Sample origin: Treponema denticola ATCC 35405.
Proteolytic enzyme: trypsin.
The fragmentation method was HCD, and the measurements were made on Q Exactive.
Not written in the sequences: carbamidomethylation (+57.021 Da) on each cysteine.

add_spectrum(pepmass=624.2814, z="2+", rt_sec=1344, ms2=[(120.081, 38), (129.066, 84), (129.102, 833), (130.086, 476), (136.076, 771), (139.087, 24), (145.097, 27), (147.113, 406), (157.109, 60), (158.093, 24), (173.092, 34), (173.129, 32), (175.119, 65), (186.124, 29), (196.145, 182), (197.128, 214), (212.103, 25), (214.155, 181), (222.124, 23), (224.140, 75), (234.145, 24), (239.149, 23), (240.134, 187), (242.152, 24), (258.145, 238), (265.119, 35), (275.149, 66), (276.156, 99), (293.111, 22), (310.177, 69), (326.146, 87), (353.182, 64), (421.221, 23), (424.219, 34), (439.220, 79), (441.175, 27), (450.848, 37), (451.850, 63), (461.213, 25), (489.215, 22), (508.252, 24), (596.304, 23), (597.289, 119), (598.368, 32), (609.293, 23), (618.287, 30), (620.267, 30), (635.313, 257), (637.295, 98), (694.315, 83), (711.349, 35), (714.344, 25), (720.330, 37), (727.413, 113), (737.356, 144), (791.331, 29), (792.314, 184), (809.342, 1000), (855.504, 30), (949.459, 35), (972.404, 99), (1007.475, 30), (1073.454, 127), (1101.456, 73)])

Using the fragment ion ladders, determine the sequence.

Since the precursor at m/z 624.2814 has charge 2+, its neutral mass is 1246.548 Da.

y series, C-terminal residue first, counted from water plus a proton (19.018):
y1 147.113: +128.095 = K
y2 276.156: +129.043 = E
y3 439.220: +163.064 = Y
From the final y ion to the full peptide (MH+): 808.34 = a gap of unknown composition

b-ion series, N-terminus onward, starting at 1.007 (a proton):
b? 421.221: +420.214 = a gap of unknown composition
b? 508.252: +87.031 = S
b? 637.295: +129.043 = E
b? 694.315: +57.020 = G
b? 809.342: +115.027 = D
b? 972.404: +163.062 = Y
b? 1101.456: +129.052 = E
From the last b ion to the whole peptide (MH+, less water): 128.09 = K

That gives [420.214]SEGDYEK; these steps do not settle the rest.

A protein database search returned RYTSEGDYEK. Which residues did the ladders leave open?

420.214 = RYT (calculated 420.212)
Whole peptide: calculated 1246.547 Da, measured 1246.548.

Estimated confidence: 99%
Assigned peaks:
mz,ion
129.10,y1-H2O
130.09,y1-NH3
136.08,Y immonium
147.11,y1
258.15,y2-H2O
265.12,int YT
276.16,y2
293.11,int YE
421.22,b3
439.22,y3
508.25,b4
620.27,b5-NH3
637.30,b5
694.32,b6
791.33,b7-H2O
792.31,b7-NH3
809.34,b7
972.40,b8
1073.45,y9-H2O
1101.46,b9